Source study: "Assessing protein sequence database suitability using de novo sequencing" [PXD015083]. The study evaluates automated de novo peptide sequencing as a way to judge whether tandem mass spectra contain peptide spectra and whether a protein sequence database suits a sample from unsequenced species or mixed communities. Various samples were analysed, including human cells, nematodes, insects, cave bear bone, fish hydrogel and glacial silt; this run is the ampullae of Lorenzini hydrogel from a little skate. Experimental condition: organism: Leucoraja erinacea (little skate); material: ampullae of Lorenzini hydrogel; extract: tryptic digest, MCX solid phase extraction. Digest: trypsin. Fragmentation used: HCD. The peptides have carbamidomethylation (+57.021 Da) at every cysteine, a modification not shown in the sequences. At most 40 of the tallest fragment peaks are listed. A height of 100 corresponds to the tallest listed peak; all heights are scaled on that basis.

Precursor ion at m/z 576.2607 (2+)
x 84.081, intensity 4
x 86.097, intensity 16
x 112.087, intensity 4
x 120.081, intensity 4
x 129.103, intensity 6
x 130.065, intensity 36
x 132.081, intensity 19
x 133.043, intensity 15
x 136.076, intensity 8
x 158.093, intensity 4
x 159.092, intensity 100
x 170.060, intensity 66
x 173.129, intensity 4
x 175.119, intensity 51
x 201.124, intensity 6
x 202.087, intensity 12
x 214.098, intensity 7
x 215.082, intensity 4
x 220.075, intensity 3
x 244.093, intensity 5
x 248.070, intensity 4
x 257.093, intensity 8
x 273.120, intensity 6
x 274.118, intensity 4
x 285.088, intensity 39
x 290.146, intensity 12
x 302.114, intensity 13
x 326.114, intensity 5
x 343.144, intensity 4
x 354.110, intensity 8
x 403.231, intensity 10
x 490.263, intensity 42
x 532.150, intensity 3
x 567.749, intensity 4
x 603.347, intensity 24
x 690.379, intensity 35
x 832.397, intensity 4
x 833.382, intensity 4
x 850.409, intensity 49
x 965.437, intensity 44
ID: WDCSLSIDR, confident, 99%
Monoisotopic mass: 1150.5077 Da
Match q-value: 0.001
Source protein: Transcobalamin 1 (TCN1, A0A0B4UD87)
Ion assignments: 86.097 is L/I immonium, 112.087 is R-NH3 immonium, 133.043 is C(cam) immonium, 158.093 is y1-NH3, 159.092 is W immonium, 173.129 is SL-CO internal, 175.119 is y1, 201.124 is SL internal, 220.075 is CS-CO internal, 248.070 is CS internal, 273.120 is y2-NH3, 274.118 is a2, 290.146 is y2, 302.114 is b2, 403.231 is y3, 490.263 is y4, 567.749 is parent-NH3²⁺, 603.347 is y5, 690.379 is y6, 832.397 is y7-H2O, 833.382 is y7-NH3, 850.409 is y7, 965.437 is y8